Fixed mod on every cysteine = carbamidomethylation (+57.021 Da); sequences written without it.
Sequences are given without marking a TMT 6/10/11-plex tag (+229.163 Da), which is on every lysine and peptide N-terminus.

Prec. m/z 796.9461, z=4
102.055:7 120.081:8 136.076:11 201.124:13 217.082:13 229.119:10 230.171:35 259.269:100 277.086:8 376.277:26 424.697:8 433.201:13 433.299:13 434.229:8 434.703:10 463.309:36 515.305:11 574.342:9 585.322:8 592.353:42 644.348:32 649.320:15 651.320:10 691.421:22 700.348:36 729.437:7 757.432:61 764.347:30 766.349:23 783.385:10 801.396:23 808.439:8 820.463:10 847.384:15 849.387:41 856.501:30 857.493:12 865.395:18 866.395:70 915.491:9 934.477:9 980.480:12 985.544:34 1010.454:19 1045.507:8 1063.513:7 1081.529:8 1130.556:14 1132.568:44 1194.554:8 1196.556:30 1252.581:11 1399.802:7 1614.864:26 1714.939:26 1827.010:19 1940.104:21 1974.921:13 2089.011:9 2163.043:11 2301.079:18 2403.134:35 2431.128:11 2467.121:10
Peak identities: 1614.864 = y12+; 1827.010 = y14+ +LV; 1940.104 = y15+ +L; 515.305 = b3+ +GID; 644.348 = b4+ +E; 757.432 = b5+ +L; 856.501 = b6+ +V; 985.544 = b7+ +E; 729.437 = a5+; 102.055 = Imm-E; 230.171 = whole tag
Leading candidate: GIDELVEM[Oxidation]ILLVSEVEELKANPNR (confidence 90%)
Mods: oxidation on M8
Chemical formula: C134[13C]8H240N32[15N]2O45S
Share of listed intensity explained: 22%
Cleavages seen: 8 of 23
Protein match: Translation initiation factor IF-2 (infB, P17889)
Residues: 368-391
Precursor neutral mass: 3183.755 Da

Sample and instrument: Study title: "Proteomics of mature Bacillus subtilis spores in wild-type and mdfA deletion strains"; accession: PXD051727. Taxon: Bacillus subtilis PY79. The sample: strain: PY79; material: mature spores; extract: high pH reversed-phase peptide fraction; fraction: 4. Cleavage enzyme: trypsin. Source instrument: Orbitrap Fusion.